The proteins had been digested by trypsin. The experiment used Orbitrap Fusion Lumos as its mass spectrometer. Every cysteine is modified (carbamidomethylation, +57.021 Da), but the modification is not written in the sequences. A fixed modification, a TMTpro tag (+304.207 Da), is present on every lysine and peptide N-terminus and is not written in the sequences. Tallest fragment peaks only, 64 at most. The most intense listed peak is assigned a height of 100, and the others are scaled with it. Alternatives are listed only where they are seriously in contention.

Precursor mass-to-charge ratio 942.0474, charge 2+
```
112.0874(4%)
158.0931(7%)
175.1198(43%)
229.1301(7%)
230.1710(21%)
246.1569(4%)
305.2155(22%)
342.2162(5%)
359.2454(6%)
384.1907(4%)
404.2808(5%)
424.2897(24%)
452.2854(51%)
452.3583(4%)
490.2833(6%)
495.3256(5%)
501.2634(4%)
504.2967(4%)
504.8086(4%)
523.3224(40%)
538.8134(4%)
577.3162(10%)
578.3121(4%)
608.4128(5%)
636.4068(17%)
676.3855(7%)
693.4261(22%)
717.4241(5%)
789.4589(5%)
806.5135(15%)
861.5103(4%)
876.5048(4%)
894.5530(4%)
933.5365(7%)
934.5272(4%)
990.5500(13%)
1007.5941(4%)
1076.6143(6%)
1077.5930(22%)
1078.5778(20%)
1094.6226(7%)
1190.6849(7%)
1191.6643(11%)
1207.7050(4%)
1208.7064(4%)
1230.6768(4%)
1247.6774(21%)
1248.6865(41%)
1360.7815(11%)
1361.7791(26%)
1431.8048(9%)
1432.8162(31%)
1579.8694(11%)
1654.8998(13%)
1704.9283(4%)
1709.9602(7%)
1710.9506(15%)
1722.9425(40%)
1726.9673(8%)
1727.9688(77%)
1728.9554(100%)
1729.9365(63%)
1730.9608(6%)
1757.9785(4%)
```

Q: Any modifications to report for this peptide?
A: No, there is none to report.

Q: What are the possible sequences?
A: FALGLSGGSLVSMLAR 0.99

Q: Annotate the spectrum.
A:
m/z 175.1198: y1 +R
m/z 246.1569: y2 +A
m/z 359.2454: y3 +L
m/z 490.2833: y4 +M
m/z 577.3162: y5 +S
m/z 676.3855: y6 +V
m/z 789.4589: y7 +L
m/z 876.5048: y8 +S
m/z 990.5500: y10 +GG
m/z 1247.6774: y13 +GLS
m/z 1360.7815: y14 +L
m/z 1431.8048: y15 +A
m/z 452.2854: b1 +F
m/z 523.3224: b2 +A
m/z 636.4068: b3 +L
m/z 693.4261: b4 +G
m/z 806.5135: b5 +L
m/z 1007.5941: b8 +SGG
m/z 1094.6226: b9 +S
m/z 1207.7050: b10 +L
m/z 158.0931: y1-NH3
m/z 229.1301: y2-NH3
m/z 342.2162: y3-NH3
m/z 1076.6143: b9-H2O
m/z 424.2897: a1
m/z 495.3256: a2
m/z 608.4128: a3
m/z 112.0874: immonium R-NH3
m/z 305.2155: cleaved tag
m/z 1208.7064: b10 iso1